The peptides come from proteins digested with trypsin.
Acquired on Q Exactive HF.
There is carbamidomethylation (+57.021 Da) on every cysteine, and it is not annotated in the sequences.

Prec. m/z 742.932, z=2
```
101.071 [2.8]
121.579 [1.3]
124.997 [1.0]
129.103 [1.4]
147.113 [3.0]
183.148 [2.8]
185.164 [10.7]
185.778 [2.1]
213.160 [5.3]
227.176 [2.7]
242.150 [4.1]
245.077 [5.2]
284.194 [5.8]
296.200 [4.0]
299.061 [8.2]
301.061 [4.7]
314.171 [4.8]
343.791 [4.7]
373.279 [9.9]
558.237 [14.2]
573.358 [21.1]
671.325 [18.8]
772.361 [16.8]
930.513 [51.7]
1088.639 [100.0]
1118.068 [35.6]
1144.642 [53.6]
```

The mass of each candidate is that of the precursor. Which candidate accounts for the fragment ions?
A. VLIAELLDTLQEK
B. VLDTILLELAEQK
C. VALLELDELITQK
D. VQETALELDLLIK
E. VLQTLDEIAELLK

(E)
Matched fragment ions of the b and y series: 2 for A, 2 for B, 2 for C, 2 for D and 6 for E.

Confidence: high
Identified fragments: y10 1144.642 | y8 930.513 | y5 573.358 | a2 185.164 | y3 373.279 | b2 213.160 | int EIA 314.171 | y1 147.113 | imm(Q) 101.071 | y1-H2O 129.103